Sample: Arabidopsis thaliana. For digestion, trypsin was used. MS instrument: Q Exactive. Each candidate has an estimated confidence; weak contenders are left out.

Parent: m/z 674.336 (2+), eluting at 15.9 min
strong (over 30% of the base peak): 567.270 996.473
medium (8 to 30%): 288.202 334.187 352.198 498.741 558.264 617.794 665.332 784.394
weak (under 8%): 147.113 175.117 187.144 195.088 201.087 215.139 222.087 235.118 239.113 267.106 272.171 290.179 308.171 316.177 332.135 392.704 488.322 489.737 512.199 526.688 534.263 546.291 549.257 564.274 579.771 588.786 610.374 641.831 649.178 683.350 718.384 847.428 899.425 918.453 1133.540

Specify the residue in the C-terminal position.
Arginine, symbol R.

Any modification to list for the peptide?
Negative.

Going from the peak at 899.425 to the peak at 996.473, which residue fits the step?
The gap amounts to 97.048; the matching residue is proline (P) at residue mass 97.053.

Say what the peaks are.
175.117 [y1], 288.202 [y2], 546.291 [y4], 683.350 [y5], 784.394 [y6], 392.704 [y6²⁺], 899.425 [y7], 996.473 [y8], 498.741 [y8²⁺], 1133.540 [y9], 567.270 [y9²⁺], 617.794 [y10²⁺], 215.139 [b2], 352.198 [b3], 564.274 [b5], 665.332 [b6], 489.737 [y8-H2O²⁺], 558.264 [y9-H2O²⁺], 334.187 [b3-H2O], 187.144 [a2], 235.118 [internal HP], 239.113 [internal TH], 267.106 [internal HE]

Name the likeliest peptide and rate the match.
ITHPDTHEELR
Chance of being right: 99%

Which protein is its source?
Eukaryotic translation initiation factor 4G (EIF4G, Q76E23), residues 378 to 388; the same sequence is also encoded elsewhere (other genes: 3).

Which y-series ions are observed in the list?
y1, y2, y4, y5, y6, y7, y8, y9 and y10.

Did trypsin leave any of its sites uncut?
Missed cleavages: none.